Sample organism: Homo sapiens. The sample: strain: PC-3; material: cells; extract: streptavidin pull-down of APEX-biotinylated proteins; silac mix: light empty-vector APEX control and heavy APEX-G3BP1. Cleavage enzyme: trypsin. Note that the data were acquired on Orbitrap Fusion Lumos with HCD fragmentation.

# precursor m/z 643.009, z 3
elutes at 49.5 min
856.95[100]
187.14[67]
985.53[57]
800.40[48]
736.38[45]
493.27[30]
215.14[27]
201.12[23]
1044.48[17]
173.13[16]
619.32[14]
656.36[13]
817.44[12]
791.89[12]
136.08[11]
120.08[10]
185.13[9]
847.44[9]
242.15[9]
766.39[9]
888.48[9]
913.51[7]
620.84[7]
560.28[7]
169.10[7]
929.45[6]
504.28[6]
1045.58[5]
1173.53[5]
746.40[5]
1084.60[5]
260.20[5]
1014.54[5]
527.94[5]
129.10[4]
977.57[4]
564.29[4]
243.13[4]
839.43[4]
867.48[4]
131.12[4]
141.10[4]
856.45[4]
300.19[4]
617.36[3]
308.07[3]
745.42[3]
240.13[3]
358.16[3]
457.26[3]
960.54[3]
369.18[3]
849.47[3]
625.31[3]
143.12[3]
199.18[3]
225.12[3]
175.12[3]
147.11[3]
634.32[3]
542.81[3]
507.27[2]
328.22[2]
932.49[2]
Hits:
  TILQC(+57.02)ALNR(+10.01)PAFFAER(+10.01)	firm, 99%
Modified residues: carbamidomethylation on C5, a heavy SILAC label on R9 and a heavy SILAC label on R16
Chemical formula: C73[13C]12H135N17[15N]8O23S
Calculated mass: 1926.0049 Da
Explained intensity: 52%
Bond coverage: 9 of 15
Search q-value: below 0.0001
From protein: Annexin A7 (ANXA7, P20073)
Position in protein: 409-424
Precursor neutral mass: 1926.005 Da
Peak assignments:
ion	m/z
imm(F)	120.08
internal PA-CO	141.10
internal PA	169.10
y1	185.13
a2	187.14
b2	215.14
internal LQ	242.15
b3	328.22
y8^2+	507.27
y9^2+	564.29
y10^2+	620.84
y11^2+	656.36
y12^2+	736.38
y13-NH3^2+	791.89
y13^2+	800.40
y7	847.44
y14^2+	856.95